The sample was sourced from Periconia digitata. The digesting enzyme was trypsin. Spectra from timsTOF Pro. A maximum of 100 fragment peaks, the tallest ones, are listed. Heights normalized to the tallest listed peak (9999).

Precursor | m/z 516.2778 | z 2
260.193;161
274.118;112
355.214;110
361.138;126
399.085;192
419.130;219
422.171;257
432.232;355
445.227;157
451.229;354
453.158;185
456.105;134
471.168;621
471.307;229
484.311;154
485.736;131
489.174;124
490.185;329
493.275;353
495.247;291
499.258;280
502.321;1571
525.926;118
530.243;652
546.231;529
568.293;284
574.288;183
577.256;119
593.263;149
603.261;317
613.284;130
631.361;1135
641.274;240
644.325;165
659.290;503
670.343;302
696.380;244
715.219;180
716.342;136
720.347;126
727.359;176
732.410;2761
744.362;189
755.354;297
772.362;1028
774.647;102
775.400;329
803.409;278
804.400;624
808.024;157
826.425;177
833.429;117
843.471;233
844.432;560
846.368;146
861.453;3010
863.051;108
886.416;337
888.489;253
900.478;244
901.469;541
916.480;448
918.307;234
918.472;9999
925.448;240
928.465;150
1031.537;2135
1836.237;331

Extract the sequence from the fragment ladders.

The precursor sits at m/z 516.2778 with charge 2+, so the neutral mass is 1030.541 Da.

y series, read from the C-terminus, beginning at water plus a proton (19.018):
y2 260.193: +241.175 = maybe K + L/I; order not shown
y4 502.321: +242.128 = maybe E + L/I, or K + N; order not shown
y5 631.361: +129.040 = E
y6 732.410: +101.049 = T
y7 861.453: +129.043 = E
y8 918.472: +57.019 = G
From the end of the y ladder to the whole peptide (MH+): 113.08 = L/I

The b ladder begins at 1.007 (a proton) and is read from the N-terminus:
b(n) 530.243: +529.236 = a gap, left open
b(n) 659.290: +129.047 = E
b(n) 772.362: +113.072 = L/I
Remainder from the last b ion to MH+ minus water: 241.18 = maybe K + L/I; order not shown

Reading, N- to C-terminus: LGETEEL<241.175> (unresolved stretches are given as masses). Each L may be isoleucine.

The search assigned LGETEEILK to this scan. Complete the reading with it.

Gap 241.175 -> LK (241.179)
Total: 1030.555 Da calculated, 1030.541 Da from the precursor.

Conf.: 99%
Fragment annotation:
260.193 y2
451.229 y8-NH3^2
484.311 y4-H2O
502.321 y4
530.243 b5
631.361 y5
641.274 b6-H2O
659.290 b6
732.410 y6
772.362 b7
844.432 y7-NH3
861.453 y7
918.472 y8